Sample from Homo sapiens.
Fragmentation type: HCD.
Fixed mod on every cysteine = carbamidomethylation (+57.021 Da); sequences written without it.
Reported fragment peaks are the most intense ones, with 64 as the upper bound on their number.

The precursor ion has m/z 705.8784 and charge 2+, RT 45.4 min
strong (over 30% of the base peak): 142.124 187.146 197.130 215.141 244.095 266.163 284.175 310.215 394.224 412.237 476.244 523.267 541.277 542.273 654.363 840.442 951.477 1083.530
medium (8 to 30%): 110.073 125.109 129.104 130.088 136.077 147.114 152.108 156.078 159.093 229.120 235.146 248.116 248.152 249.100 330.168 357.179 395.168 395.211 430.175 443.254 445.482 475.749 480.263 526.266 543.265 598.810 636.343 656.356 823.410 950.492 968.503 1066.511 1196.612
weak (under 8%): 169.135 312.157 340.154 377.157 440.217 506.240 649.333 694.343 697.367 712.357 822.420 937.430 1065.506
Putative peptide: LTLDQWLEQHK
Est. probability: 0.99
Alternative assignments: none found
Calculated monoisotopic mass: 1409.7303 Da
Mass error: +8.5 ppm
Matched intensity: 82%
Bonds covered: 10 of 10
Protein's organism: Homo sapiens
Residues whose order the peaks leave open: none
Ion assignments: 187.15 -> a2, 840.44 -> y6, 654.36 -> y5, 215.14 -> b2, 951.48 -> y7-NH3, 541.28 -> y4, 1083.53 -> y8, 284.18 -> y2, 197.13 -> b2-H2O, 266.16 -> y2-H2O, 476.24 -> y7-NH3++, 394.22 -> y3-H2O, 310.22 -> b3-H2O, 523.27 -> y4-H2O, 542.27 -> y8++, 244.10 -> int(DQ), 412.24 -> y3, 1196.61 -> y9, 110.07 -> Imm-H, 395.21 -> y3-NH3, 330.17 -> int(TLD), 598.81 -> y9++, 357.18 -> int(LDQ), 475.75 -> y7-H2O++, 147.11 -> y1, 968.50 -> y7, 823.41 -> y6-NH3, 950.49 -> y7-H2O, 129.10 -> y1-H2O, 229.12 -> int(LD), 130.09 -> y1-NH3, 443.25 -> b4, 395.17 -> int(EQH), 1066.51 -> y8-NH3, 159.09 -> Imm-W, 430.18 -> int(DQW), 312.16 -> int(TLD-H2O), 649.33 -> y10++, 697.37 -> precursor-NH3++, 377.16 -> int(EQH-H2O)